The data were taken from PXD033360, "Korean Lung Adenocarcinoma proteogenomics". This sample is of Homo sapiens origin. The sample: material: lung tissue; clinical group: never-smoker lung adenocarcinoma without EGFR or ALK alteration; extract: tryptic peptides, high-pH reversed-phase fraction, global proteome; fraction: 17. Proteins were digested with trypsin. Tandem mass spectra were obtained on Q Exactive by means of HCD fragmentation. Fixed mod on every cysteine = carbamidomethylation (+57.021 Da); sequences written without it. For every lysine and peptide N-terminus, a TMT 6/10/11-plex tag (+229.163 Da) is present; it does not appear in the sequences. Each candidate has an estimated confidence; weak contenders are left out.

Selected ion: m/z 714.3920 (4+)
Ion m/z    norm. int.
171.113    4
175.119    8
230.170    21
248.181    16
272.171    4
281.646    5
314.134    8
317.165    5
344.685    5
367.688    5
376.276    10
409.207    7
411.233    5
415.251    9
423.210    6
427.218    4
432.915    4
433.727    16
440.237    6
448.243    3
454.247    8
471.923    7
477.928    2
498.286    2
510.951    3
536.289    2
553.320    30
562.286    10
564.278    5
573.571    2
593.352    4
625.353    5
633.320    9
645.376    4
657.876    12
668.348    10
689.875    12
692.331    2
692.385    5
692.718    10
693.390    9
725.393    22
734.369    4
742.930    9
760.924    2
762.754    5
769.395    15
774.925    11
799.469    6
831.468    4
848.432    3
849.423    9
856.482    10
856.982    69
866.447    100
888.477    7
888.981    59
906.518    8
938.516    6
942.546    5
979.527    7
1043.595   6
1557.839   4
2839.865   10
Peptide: AGGM[Oxidation]ATTGKEAVLDVIPTDIHQR, probability 99%
Mods: oxidation on M4 | Error: -1.2 ppm | Backbone bonds with an ion: 17 of 22 | Taxon: Homo sapiens | Order not shown by the fragments: A1-G3, T7-K9, H21-Q22
Fragment ions:
int. AV 171.113
y(1) 175.119
tag ion 230.170
int. PTD 314.134
b(3) 415.251
y(3)-NH3 423.210
int. IPTD 427.218
y(7)^2 433.727
y(3) 440.237
b(4)-CH4SO 498.286
y(4)-NH3 536.289
y(4) 553.320
b(4) 562.286
int. PTDIH 564.278
b(9)^2 625.353
b(5) 633.320
int. TGKE 645.376
y(5) 668.348
b(10)^2 689.875
b(11)^2 725.393
b(6) 734.369
y(6) 769.395
b(12)^2 774.925
b(13)^2 831.468
y(7)-H2O 848.432
y(7)-NH3 849.423
y(7) 866.447
b(14)^2 888.981
b(15)^2 938.516
y(8) 979.527